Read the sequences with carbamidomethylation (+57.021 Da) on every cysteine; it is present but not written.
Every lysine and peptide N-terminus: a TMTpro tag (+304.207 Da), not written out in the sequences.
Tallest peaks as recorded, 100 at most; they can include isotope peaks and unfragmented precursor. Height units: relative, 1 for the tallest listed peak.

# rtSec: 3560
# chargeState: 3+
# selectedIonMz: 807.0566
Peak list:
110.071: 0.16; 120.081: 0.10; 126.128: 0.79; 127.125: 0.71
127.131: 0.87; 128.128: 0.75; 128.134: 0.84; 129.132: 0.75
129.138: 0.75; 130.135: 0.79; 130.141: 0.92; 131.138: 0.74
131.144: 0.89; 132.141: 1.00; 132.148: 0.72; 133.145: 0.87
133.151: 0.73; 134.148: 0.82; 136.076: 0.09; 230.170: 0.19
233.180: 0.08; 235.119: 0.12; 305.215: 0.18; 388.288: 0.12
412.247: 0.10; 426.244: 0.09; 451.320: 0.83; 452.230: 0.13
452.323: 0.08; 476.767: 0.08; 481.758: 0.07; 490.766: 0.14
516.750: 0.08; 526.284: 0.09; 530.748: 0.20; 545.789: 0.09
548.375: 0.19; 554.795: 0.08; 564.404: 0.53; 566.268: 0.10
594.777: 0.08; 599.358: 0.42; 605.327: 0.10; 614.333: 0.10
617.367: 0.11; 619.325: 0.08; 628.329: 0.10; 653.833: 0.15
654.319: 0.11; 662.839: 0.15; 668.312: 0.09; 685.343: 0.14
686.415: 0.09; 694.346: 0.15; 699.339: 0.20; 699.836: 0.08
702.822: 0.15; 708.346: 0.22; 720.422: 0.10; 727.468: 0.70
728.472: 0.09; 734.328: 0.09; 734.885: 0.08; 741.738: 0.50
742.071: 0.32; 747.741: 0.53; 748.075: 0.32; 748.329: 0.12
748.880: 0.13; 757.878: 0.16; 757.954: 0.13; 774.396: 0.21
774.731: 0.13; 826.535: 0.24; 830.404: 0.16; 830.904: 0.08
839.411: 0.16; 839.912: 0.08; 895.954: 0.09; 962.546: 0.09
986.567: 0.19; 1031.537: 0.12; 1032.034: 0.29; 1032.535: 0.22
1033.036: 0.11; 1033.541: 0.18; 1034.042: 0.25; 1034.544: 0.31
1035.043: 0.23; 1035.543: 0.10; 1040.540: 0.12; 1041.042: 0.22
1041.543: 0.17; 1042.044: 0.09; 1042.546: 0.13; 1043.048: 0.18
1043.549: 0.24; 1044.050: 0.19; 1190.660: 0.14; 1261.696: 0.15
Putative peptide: S(ph)RS(ph)PHEAGFCVYLK
Est. probability: 0.99
Modifications: phosphorylation on S1 and phosphorylation on S3 | Molecular formula: C89[13C]14H163N23[15N]4O33P2S | Calculated monoisotopic mass: 2418.1454 Da | Precursor mass error: +1.1 ppm | Matched intensity: 63% | Protein: RNA-binding protein 12 (RBM12, Q9NTZ6) | Organism: Homo sapiens | Residues whose order the peaks leave open: S1-E6, G8-F9
Fragment matches: 110.071 (H immonium) | 120.081 (F immonium) | 126.128 (tag reporter) | 127.125 (tag reporter) | 127.131 (tag reporter) | 128.128 (tag reporter) | 128.134 (tag reporter) | 129.132 (tag reporter) | 129.138 (tag reporter) | 130.135 (tag reporter) | 130.141 (tag reporter) | 131.138 (tag reporter) | 131.144 (tag reporter) | 132.141 (tag reporter) | 132.148 (tag reporter) | 133.145 (tag reporter) | 133.151 (tag reporter) | 134.148 (tag reporter) | 136.076 (Y immonium) | 305.215 (intact tag) | 451.320 (y1) | 452.323 (y1 iso1) | 530.748 (b6-98^2) | 564.404 (y2) | 566.268 (b7-98^2) | 594.777 (b8-98^2) | 668.312 (b9-98^2) | 727.468 (y3) | 728.472 (y3 iso1) | 748.329 (b10-98^2) | 774.396 (precursor-98^3) | 774.731 (precursor-98^3 iso1) | 826.535 (y4) | 986.567 (y5) | 1190.660 (y7) | 1261.696 (y8)

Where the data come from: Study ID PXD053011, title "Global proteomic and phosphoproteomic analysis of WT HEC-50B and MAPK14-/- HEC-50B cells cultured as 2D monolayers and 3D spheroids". Source organism: Homo sapiens. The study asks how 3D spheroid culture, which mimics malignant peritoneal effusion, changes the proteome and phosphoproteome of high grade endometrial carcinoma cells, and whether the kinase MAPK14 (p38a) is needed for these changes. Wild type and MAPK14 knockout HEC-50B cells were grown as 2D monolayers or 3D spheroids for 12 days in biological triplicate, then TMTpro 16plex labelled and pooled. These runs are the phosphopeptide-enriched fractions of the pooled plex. Sample details: strain: HEC-50B; material: cells; time: 12 days culture; extract: phosphopeptides (Fe-NTA enrichment); mixed conditions: wild type and MAPK14 knockout, 2D monolayer and 3D spheroid; fraction: 3. The protein sample was treated with trypsin for digestion. Spectra from Orbitrap Exploris 480, fragmentation method HCD.